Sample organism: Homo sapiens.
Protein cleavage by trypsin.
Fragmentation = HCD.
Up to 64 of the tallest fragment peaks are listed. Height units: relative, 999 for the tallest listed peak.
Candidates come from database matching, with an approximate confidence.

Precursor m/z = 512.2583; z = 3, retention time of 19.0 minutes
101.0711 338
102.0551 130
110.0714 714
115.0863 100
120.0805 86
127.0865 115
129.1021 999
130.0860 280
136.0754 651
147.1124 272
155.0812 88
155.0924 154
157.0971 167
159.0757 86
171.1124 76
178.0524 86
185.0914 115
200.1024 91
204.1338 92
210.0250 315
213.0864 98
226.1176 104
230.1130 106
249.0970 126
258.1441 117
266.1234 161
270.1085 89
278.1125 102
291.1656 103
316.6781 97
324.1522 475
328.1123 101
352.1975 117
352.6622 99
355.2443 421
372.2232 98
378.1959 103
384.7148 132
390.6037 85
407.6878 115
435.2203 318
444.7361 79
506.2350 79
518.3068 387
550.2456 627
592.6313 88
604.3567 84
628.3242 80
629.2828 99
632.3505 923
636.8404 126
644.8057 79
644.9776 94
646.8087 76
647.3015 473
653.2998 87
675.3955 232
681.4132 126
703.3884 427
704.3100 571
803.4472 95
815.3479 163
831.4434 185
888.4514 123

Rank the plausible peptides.
RVVYNAQGPN(+0.98)GSSGK, probability 0.99

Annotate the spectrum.
m/z 101.07: imm. Q
m/z 120.08: b2-NH3^2
m/z 127.09: int GP-CO
m/z 129.10: y1-H2O
m/z 130.09: y1-NH3
m/z 136.08: imm. Y
m/z 147.11: y1
m/z 155.08: int GP
m/z 185.09: int PN(+0.98)-CO
m/z 200.10: int AQ
m/z 204.13: y2
m/z 213.09: int PN(+0.98)
m/z 270.11: int GPN(+0.98)
m/z 278.11: int YN
m/z 291.17: y3
m/z 316.68: b5^2
m/z 324.15: y7^2
m/z 352.20: b6^2
m/z 352.66: y8^2
m/z 355.24: b3
m/z 378.20: y4
m/z 407.69: y9-H2O^2
m/z 435.22: y5
m/z 444.74: b8^2
m/z 518.31: b4
m/z 550.25: y6
m/z 604.36: a5
m/z 629.28: y7-H2O
m/z 632.35: b5
m/z 647.30: y7
m/z 675.40: a6
m/z 703.39: b6
m/z 803.45: a7
m/z 815.35: y9-NH3
m/z 831.44: b7